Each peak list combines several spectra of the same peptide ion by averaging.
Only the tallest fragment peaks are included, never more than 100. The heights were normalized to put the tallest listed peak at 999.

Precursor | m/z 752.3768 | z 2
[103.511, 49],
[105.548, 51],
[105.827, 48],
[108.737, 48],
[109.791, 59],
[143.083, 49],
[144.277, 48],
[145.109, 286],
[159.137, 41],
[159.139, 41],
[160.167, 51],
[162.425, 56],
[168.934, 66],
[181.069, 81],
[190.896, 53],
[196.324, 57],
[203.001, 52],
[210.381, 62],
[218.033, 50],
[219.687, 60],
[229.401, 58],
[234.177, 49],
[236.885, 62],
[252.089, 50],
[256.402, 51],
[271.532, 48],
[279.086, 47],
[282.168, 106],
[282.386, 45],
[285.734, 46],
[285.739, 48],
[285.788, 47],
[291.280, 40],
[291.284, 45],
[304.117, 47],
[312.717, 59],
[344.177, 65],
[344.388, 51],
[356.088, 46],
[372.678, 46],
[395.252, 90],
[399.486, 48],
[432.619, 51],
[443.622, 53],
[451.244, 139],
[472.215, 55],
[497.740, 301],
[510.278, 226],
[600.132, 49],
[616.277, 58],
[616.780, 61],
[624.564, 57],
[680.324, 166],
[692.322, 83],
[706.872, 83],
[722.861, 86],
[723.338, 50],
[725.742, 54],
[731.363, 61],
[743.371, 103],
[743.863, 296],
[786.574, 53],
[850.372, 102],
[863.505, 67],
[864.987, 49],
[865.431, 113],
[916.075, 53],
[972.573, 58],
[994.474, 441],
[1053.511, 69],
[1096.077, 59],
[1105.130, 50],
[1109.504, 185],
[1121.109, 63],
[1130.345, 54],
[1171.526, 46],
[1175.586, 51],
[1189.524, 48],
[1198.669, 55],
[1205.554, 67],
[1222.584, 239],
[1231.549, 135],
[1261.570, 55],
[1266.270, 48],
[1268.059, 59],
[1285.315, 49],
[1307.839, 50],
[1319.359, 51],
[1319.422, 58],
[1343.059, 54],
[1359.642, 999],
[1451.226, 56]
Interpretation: [iTRAQ4plex]-HLDEREEC[Carbamidomethyl]K[iTRAQ4plex] (prob. 99%)
Chemical formula: C56[13C]6H102N18[15N]2O21S
Calculated mass: 1502.7391 Da
Backbone bonds with an ion: 5 of 8
From protein: Merozoite surface protein 1 (MSP1, Q8I0U8)
Residues: 1627-1635
Peak annotations: y2 451.244, y5 865.431, y6 994.474, y6++ 497.740, y7 1109.504, y8 1222.584, b1 282.168, b2 395.252, b3 510.278, b7 1053.511, y8-NH3 1205.554, parent-H2O++ 743.371, parent-NH3++ 743.863, whole tag 145.109

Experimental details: The origin of the sample is Plasmodium falciparum. Tandem mass spectra were obtained by HCD.